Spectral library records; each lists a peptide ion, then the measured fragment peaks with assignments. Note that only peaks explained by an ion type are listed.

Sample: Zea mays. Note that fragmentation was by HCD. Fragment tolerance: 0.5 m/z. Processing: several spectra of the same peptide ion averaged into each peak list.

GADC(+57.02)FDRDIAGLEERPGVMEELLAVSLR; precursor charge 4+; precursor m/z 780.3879
[129.2,0.146] b2 | [175.0,0.142] y1 | [474.3,0.285] y4 | [545.4,0.676] y5 | [546.4,0.241] y5 13C | [658.5,0.348] y6 | [659.5,0.161] y6 13C | [771.7,0.136] y7 |
[853.6,0.177] b15++ | [915.7,0.144] b25+++ | [937.4,0.197] b8 | [980.3,0.175] b18++ | [997.9,0.157] y26+++ | [999.9,0.278] y18++ | [1035.2,0.213] y19++ | [1045.4,0.153] b19++ |
[1110.3,0.269] b20++ | [1160.8,0.240] y10 | [1174.8,1.000] b21++ | [1231.3,0.317] b22++
Conf.: 99%

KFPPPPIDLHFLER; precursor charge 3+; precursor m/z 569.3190
[120.2,0.151] imm. F | [175.1,0.285] y1 | [413.0,0.161] y10+++ | [445.4,0.172] y11+++ | [477.8,0.242] y12+++ | [564.4,0.254] y4 | [619.0,1.000] y10++ | [667.6,0.473] y11++ |
[716.0,0.271] y12++ | [814.6,0.149] y6 | [1139.7,0.212] y9 | [1236.7,0.169] y10
Conf.: 99%

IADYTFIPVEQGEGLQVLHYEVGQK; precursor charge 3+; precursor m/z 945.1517
[136.0,0.119] imm. Y | [185.2,0.077] b2 | [300.2,0.197] b3 | [332.3,0.155] y3 | [560.4,0.105] y5 | [693.5,0.096] b6-H2O | [711.5,0.100] b6 | [723.5,0.149] y6 |
[724.5,0.061] y6 13C | [860.5,0.194] y7 | [861.5,0.081] y7 13C | [898.8,0.079] y16-H2O++ | [907.8,0.152] y16++ or y24+++ | [973.6,0.152] y8 | [974.6,0.084] y8 13C | [1005.9,1.000] y18++ |
[1062.4,0.163] y19++ | [1072.7,0.098] y9 | [1073.6,0.068] y9 13C | [1183.7,0.064] y10-NH3 | [1200.7,0.088] y10 | [1201.7,0.054] y10 13C | [1370.8,0.125] y12 | [1371.8,0.086] y12 13C |
[1556.9,0.109] y14 | [1557.9,0.078] y14 13C
Conf.: 99%